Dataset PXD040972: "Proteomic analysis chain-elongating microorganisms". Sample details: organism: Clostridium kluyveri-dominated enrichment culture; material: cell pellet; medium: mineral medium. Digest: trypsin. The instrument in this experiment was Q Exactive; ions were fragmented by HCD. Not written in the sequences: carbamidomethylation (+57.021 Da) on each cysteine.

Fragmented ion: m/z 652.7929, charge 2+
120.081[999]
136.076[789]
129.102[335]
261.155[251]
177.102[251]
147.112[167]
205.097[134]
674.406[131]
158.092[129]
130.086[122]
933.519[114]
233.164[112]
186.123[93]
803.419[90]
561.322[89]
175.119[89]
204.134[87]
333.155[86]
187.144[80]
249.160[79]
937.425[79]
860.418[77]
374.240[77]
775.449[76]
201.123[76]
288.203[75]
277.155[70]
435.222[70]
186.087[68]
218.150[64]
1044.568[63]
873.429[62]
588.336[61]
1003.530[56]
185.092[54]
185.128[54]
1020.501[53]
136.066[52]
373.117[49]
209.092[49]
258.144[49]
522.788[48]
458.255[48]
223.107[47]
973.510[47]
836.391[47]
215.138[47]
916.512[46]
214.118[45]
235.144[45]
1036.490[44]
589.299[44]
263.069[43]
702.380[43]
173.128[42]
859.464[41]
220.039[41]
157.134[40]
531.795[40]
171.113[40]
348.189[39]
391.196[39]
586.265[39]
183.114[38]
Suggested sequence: GFYSM(ox)DDVIGGK (0.99)
Error: -3.2 ppm
Intensity explained: 55%
Observed mass: 1303.571 Da
Stretches of unproven order: G1-F2, S4-D6, D7-V8
Fragment matches: 147.112: y1; 204.134: y2; 261.155: y3; 374.240: y4; 588.336: y6; 937.425: y9; 205.097: b2; 129.102: y1-H2O; 130.086: y1-NH3; 186.123: y2-H2O; 873.429: y9-CH4SO; 1036.490: y10-CH4SO; 177.102: a2; 171.113: int(IG); 263.069: int(M(ox)D); 120.081: immonium F; 136.076: immonium Y